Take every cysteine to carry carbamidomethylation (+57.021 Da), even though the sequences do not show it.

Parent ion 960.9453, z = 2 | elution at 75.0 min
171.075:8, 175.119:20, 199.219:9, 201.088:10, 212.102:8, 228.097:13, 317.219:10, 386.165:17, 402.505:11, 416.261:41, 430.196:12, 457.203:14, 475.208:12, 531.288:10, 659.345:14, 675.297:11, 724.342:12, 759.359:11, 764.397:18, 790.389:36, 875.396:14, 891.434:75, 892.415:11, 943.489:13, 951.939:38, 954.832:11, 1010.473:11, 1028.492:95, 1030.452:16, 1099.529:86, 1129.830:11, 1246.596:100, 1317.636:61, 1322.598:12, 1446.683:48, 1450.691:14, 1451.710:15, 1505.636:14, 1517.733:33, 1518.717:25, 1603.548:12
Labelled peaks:
175.119,y1 +R
416.261,y3 +LQ
531.288,y4 +D
659.345,y5 +Q
790.389,y6 +M
891.434,y7 +T
1028.492,y8 +H
1099.529,y9 +A
1246.596,y10 +F
1317.636,y11 +A
1446.683,y12 +E
1517.733,y13 +A
759.359,y13²⁺
475.208,b6
675.297,b8 +EA
1030.452,b11 +FAH
1505.636,b15
1010.473,y8-H2O
171.075,b2-H2O
228.097,b3-H2O
386.165,b5-H2O
457.203,b6-H2O
875.396,b10-H2O
951.939,prec-H2O²⁺
201.088,int. AE
Sequence: TSGSAAEAFAHTMQDLQR
Match probability: 99%
Modified residues: none; Formula: C79H125N25O29S; Calculated monoisotopic mass: 1919.8796 Da; Intensity explained: 80%; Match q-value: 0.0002; Source protein: Retinol-binding protein 3 (RBP3, P10745); Organism: Homo sapiens; Neutral mass: 1919.876 Da

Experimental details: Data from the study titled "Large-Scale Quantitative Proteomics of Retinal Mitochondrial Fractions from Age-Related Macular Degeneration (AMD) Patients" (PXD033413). Derived from Homo sapiens. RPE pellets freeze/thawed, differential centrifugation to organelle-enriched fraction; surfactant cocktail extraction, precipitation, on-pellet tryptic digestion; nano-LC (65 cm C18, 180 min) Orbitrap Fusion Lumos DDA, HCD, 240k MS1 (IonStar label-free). Conditions of this sample: material: retinal pigment epithelium, organelle-enriched fraction; clinical group: no AMD (Minnesota Grading System stage 1). The digestion used trypsin. Acquisition instrument: Orbitrap Fusion Lumos.